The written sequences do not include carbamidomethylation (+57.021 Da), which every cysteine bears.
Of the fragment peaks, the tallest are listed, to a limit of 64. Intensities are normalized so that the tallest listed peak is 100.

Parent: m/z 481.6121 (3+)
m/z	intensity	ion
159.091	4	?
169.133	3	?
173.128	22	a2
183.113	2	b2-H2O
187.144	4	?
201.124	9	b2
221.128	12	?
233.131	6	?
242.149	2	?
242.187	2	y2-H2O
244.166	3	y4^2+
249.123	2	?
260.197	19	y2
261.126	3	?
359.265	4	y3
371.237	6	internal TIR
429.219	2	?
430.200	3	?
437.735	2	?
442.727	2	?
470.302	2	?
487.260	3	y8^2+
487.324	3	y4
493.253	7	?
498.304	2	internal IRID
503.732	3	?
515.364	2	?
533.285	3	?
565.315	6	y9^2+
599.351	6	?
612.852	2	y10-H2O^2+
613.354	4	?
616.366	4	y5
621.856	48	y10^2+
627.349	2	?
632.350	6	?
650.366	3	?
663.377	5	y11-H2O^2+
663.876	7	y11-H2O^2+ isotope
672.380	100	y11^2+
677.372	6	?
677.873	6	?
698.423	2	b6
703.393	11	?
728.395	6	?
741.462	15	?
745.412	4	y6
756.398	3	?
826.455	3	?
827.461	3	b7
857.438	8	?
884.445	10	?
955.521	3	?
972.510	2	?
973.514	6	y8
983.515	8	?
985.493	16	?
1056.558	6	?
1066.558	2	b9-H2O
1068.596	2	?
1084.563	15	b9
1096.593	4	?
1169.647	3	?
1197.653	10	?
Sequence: VTIRIDEEQVLK, probability 99%
PTMs: none | Chemical formula: C63H111N17O21 | Calculated monoisotopic mass: 1441.8140 Da | Cleavages seen: 9 of 11 | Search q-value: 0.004 | Source protein: Porin (aq_1862, O67714) | Species: Aquifex aeolicus | Specificity: one end was not made by the enzyme

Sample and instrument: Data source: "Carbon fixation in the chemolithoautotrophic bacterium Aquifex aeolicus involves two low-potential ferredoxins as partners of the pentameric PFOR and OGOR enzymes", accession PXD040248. The analysed material came from Aquifex aeolicus. Recorded for this sample: strain: VF5; material: cells; medium: SME mineral medium with H2/CO2 and thiosulfate; time: late exponential phase; extract: soluble fraction. Proteins were cut into peptides with trypsin. Acquired on Q Exactive with HCD.